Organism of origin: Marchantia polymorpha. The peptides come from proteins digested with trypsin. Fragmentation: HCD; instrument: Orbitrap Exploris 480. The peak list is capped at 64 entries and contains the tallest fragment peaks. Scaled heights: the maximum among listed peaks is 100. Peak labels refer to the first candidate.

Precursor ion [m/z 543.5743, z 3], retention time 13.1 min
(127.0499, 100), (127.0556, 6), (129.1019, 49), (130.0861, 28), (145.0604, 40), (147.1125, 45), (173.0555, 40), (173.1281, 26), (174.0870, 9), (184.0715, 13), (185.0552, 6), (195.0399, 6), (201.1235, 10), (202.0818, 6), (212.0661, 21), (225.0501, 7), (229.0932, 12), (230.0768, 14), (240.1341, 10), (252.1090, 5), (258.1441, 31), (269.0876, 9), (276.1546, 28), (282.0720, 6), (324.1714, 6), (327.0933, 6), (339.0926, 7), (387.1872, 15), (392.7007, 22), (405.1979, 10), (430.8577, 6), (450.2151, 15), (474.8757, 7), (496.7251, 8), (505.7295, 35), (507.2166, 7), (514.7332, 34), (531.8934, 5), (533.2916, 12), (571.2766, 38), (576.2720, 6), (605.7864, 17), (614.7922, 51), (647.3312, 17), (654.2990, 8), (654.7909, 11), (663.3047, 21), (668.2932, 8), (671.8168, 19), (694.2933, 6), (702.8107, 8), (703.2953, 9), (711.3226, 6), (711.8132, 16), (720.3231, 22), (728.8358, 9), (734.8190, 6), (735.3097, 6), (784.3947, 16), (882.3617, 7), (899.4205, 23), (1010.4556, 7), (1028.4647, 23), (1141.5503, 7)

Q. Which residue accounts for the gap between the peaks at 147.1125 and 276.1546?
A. The gap equals 129.0421 and corresponds to glutamate (E), which has a residue mass of 129.0426.

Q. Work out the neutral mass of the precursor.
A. (m/z − 1.00728) × 3 = 1627.701 Da.

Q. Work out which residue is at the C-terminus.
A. That is lysine (K).

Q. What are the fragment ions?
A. 147.1125 (y_1 +K) | 276.1546 (y_2 +E) | 405.1979 (y_3 +E) | 533.2916 (y_4 +K) | 647.3312 (y_5 +N) | 324.1714 (y_5++) | 784.3947 (y_6 +H) | 392.7007 (y_6++) | 899.4205 (y_7 +D) | 450.2151 (y_7++) | 1028.4647 (y_8 +E) | 514.7332 (y_8++) | 1141.5503 (y_9 +L) | 571.2766 (y_9++) | 614.7922 (y_10++ +S) | 671.8168 (y_11++ +N) | 728.8358 (y_12++ +N) | 173.0555 (b_2 +GD) | 129.1019 (y_1-H2O) | 130.0861 (y_1-NH3) | 258.1441 (y_2-H2O) | 387.1872 (y_3-H2O) | 1010.4556 (y_8-H2O) | 505.7295 (y_8-H2O++) | 605.7864 (y_10-H2O++) | 663.3047 (y_11-NH3++) | 720.3231 (y_12-NH3++) | 269.0876 (b_3-H2O) | 145.0604 (a_2) | 173.1281 (int. SL-CO) | 174.0870 (int. NS-CO) | 184.0715 (int. NS-H2O) | 201.1235 (int. SL) | 202.0818 (int. NS) | 229.0932 (int. NN) | 230.0768 (int. DN) | 252.1090 (int. HN)

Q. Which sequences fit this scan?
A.
- GDNNSLEDHNKEEK 99%

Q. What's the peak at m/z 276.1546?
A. The peak at m/z 276.1546 belongs to y_2, i.e. the last 2 residues (EK), charge 1+.

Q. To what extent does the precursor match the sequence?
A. The error is -3.9 ppm relative to the theoretical m/z of 543.5764.

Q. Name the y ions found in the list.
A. y1, y2, y3, y4, y5, y6, y7, y8, y9, y10, y11 and y12.

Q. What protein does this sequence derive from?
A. Kinesin motor domain-containing protein (AXG93_3789s1140, A0A176WFF7), residues 601 to 614 (shared; other genes: 1).